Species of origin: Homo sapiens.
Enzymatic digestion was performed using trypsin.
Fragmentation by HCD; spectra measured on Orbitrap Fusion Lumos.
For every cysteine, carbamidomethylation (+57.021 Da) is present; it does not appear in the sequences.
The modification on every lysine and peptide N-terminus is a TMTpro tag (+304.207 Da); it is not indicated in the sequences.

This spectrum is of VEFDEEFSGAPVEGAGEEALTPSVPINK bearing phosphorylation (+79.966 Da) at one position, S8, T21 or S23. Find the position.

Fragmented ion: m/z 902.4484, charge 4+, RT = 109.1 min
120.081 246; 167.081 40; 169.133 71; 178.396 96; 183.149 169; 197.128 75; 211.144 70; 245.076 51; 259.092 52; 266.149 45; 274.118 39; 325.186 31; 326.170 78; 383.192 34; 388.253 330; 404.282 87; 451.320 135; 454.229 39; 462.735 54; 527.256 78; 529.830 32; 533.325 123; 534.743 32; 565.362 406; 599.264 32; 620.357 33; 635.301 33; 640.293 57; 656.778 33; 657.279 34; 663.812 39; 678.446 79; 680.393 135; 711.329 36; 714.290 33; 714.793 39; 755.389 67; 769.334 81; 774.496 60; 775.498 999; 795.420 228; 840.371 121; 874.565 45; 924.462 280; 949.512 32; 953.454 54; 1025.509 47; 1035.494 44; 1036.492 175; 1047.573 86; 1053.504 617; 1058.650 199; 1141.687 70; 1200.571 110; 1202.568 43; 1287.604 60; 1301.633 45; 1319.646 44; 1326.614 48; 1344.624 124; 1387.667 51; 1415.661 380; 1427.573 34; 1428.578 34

T21, not S23, is consistent with y7(2+) at 529.830 and y7 at 1058.650. The evidence from b8 at 1287.604, b9 at 1344.624 and b10 at 1415.661 fits T21 and not S8. The modification is assigned to T21: VEFDEEFSGAPVEGAGEEALT(ph)PSVPINK.

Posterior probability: 99%
Ions assigned:
immonium F: 120.08
PV-CO internal: 169.13
PI-CO internal: 183.15
PV internal: 197.13
PI internal: 211.14
DE internal: 245.08
EE internal: 259.09
PIN internal: 325.19
PVE internal: 326.17
PVEG internal: 383.19
y4(2+): 388.25
b1: 404.28
y1: 451.32
PVEGA internal: 454.23
y7(2+): 529.83
b2: 533.33
y2: 565.36
y3: 678.45
b3: 680.39
y4: 775.50
b4: 795.42
y5: 874.57
b5: 924.46
y16-H3PO4(2+): 949.51
a6: 1025.51
b6-H2O: 1035.49
y18-H3PO4(2+): 1047.57
b6: 1053.50
y7: 1058.65
y8-H3PO4: 1141.69
b7: 1200.57
b8: 1287.60
b9-H2O: 1326.61
b9: 1344.62
a10: 1387.67
b10: 1415.66